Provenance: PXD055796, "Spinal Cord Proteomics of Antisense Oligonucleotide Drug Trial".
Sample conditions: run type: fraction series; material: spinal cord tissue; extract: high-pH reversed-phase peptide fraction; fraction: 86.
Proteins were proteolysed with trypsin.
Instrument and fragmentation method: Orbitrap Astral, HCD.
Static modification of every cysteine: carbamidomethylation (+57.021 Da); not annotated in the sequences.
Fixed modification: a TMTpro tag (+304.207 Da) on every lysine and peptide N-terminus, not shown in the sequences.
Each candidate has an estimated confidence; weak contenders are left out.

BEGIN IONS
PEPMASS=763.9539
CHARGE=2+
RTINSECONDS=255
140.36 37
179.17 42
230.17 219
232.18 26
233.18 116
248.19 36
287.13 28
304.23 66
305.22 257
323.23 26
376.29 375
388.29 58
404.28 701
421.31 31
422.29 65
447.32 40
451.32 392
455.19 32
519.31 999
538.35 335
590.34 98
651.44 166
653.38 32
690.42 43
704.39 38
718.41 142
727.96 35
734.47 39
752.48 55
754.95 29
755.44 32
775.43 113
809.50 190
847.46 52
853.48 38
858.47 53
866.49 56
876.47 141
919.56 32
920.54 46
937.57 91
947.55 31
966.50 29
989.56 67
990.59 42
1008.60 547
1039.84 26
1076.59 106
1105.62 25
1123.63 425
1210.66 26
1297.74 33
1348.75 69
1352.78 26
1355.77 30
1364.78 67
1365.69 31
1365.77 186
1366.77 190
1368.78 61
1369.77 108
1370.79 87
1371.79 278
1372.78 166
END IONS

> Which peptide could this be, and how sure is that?
VDAQGTLSK
Confidence in the match: very high, 99%
Close rivals: nothing close

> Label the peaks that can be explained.
287.13 internal QGT
305.22 whole tag
376.29 a1
404.28 b1
451.32 y1
519.31 b2
538.35 y2
590.34 b3
651.44 y3
718.41 b4
734.47 y4-H2O
752.48 y4
754.95 precursor-H2O²⁺
755.44 precursor-NH3²⁺
775.43 b5
809.50 y5
858.47 b6-H2O
876.47 b6
919.56 y6-H2O
920.54 y6-NH3
937.57 y6
989.56 b7
990.59 y7-H2O
1008.60 y7
1076.59 b8
1105.62 y8-H2O
1123.63 y8

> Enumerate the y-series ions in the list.
y1, y2, y3, y4, y5, y6, y7 and y8.

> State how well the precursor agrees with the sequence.
The calculated m/z comes out at 763.9553, for an error of -1.9 ppm.